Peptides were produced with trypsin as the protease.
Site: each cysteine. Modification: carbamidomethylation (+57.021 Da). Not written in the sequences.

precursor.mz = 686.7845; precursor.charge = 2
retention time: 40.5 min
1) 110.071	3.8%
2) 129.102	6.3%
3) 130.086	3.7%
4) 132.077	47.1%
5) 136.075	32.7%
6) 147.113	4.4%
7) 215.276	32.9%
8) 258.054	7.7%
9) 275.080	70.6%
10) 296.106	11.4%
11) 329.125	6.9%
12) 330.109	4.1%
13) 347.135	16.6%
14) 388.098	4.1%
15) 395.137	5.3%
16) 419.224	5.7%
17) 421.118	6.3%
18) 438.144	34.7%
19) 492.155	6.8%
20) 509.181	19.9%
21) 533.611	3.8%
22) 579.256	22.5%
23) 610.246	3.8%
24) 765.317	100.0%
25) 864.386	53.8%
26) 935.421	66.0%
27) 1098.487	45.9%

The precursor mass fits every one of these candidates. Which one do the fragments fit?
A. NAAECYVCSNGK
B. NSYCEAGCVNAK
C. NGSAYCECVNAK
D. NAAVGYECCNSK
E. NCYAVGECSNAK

E fits best.

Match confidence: near certain
What each peak is: y1-H2O = 129.10 | y1-NH3 = 130.09 | imm. Y = 136.08 | y1 = 147.11 | b2-NH3 = 258.05 | b2 = 275.08 | internal-CYA = 395.14 | y4 = 419.22 | b3-NH3 = 421.12 | b3 = 438.14 | b4-NH3 = 492.16 | b4 = 509.18 | y5 = 579.26 | y7 = 765.32 | y8 = 864.39 | y9 = 935.42 | y10 = 1098.49